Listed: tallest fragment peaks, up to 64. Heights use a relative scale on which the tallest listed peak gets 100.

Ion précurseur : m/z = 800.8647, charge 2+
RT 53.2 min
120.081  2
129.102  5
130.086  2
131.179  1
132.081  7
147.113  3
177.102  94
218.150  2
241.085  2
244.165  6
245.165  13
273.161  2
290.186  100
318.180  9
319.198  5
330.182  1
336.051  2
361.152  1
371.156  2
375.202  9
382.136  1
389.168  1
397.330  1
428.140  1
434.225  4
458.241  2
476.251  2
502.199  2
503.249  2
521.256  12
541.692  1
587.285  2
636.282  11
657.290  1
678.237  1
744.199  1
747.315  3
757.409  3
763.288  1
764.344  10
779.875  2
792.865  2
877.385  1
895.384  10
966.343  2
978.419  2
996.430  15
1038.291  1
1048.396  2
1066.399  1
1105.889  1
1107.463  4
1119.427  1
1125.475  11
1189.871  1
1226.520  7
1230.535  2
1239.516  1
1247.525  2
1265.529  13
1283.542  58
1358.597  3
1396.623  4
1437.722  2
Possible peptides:
* (cam)-FIGTETMQDSDTAK [fair, 80%]
Identified fragments: 147.113 is y1+, 218.150 is y2+, 319.198 is y3+, 434.225 is y4+, 521.256 is y5+, 636.282 is y6+, 764.344 is y7+, 895.384 is y8+, 996.430 is y9+, 1125.475 is y10+, 1226.520 is y11+, 1283.542 is y12+, 1396.623 is y13+, 318.180 is b2+, 375.202 is b3+, 476.251 is b4+, 129.102 is y1-H2O+, 130.086 is y1-NH3+, 503.249 is y5-H2O+, 747.315 is y7-NH3+, 978.419 is y9-H2O+, 1107.463 is y10-H2O+, 1265.529 is y12-H2O+, 458.241 is b4-H2O+, 587.285 is b5-H2O+, 177.102 is a1+, 290.186 is a2+, 361.152 is internal TMQ, 389.168 is internal GTET, 120.081 is F immonium

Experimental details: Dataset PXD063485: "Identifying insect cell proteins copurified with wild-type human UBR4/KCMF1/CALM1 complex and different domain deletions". The sample under study is from Trichoplusia ni. Sample conditions: strain: High Five cells; material: purified recombinant human UBR4/KCMF1/CALM1 complex with copurified insect proteins; extract: HisTrap affinity and size-exclusion purification. The proteins had been digested by trypsin. Instrument: Orbitrap Exploris 480, HCD.